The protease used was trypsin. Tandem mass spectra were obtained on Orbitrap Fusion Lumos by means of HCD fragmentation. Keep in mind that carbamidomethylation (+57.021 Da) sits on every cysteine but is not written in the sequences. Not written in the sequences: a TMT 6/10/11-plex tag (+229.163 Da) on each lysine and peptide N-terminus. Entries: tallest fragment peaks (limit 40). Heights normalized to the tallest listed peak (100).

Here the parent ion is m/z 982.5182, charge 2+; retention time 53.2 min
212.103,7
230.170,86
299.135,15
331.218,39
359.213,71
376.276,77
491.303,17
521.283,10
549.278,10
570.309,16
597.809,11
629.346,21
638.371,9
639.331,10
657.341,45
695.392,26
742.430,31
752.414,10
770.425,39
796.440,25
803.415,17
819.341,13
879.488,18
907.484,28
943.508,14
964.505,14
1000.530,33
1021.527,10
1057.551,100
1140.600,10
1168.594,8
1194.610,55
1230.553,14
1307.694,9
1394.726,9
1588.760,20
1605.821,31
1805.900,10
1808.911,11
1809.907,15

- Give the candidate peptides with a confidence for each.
  EPNSLHGGFTGFDK - 99%

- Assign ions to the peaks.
  212.103: int(PN) | 230.170: tag ion | 299.135: int(PNS) | 331.218: a1 | 359.213: b1 | 376.276: y1 | 491.303: y2 | 549.278: int(PNSLH) | 570.309: b3 | 597.809: y9(2+) | 629.346: a4 | 638.371: y3 | 639.331: b4-18 | 657.341: b4 | 695.392: y4 | 742.430: a5 | 752.414: b5-18 | 770.425: b5 | 796.440: y5 | 803.415: y13(2+) | 879.488: a6 | 907.484: b6 | 943.508: y6 | 964.505: b7 | 1000.530: y7 | 1021.527: b8 | 1057.551: y8 | 1140.600: a9 | 1168.594: b9 | 1194.610: y9 | 1307.694: y10 | 1394.726: y11 | 1588.760: b13 | 1605.821: y13

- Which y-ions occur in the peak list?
  y1, y2, y3, y4, y5, y6, y7, y8, y9, y10, y11 and y13.

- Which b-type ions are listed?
  b1, b3, b4, b5, b6, b7, b8, b9 and b13.

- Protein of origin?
  Galactose mutarotase (Galm, Q8K157), residues 102 to 115.

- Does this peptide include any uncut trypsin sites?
  The peptide contains none.